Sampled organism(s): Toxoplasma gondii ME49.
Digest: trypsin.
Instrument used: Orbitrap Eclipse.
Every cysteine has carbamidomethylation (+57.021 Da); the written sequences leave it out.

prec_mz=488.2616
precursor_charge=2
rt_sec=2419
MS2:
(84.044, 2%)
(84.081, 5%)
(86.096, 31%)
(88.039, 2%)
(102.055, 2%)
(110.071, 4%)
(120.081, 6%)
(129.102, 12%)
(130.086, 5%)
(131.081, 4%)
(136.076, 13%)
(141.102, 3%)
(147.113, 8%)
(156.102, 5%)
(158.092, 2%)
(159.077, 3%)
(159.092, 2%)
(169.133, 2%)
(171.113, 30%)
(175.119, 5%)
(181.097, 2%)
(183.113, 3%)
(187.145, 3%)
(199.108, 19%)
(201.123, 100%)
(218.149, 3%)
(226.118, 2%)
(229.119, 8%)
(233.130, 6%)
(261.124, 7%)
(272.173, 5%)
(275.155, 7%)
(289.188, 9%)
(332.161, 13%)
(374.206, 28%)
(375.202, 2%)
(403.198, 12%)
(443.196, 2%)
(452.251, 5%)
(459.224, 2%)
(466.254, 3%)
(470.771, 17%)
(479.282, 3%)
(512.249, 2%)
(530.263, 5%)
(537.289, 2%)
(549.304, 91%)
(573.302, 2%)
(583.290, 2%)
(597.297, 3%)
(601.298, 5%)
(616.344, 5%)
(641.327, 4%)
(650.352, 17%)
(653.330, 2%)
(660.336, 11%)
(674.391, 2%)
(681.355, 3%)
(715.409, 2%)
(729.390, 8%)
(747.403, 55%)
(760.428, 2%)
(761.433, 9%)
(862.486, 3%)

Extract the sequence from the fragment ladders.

The precursor m/z of 488.2616 at charge 2+ translates to a neutral mass of 974.509 Da.

y ladder, read from the C-terminal end, beginning with water plus a proton (19.018):
y1 147.113: +128.095 = K
y2 218.149: +71.036 = A
y3 289.188: +71.039 = A
y4 452.251: +163.063 = Y
y5 549.304: +97.053 = P
y6 650.352: +101.048 = T
y7 747.403: +97.051 = P
Intact peptide (MH+) less the final y ion: 228.11 = a gap that fits D + L/I, or E + V, or M + P (order open)

That gives [gap 228.11]PTPYAAK; these steps do not settle the rest.

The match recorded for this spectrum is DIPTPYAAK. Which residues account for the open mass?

The gap of 228.11 is DI, calculated 228.111.
Whole peptide: calculated 974.507 Da, measured 974.509.

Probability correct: 0.99
Peak labels:
ion	m/z
immonium K-NH3	84.08
immonium L/I	86.10
a1	88.04
y1-H2O	129.10
y1-NH3	130.09
immonium Y	136.08
y1	147.11
internal PT-CO	171.11
internal PT-H2O	181.10
internal PT	199.11
a2	201.12
y2	218.15
b2	229.12
internal PY-CO	233.13
internal PY	261.12
y5++	275.16
y3	289.19
internal PYA	332.16
y7++	374.21
internal PYAA	403.20
y4	452.25
internal PTPY	459.22
internal PTPYA	530.26
y5	549.30
internal PTPYAA	601.30
y6	650.35
y7-H2O	729.39
y7	747.40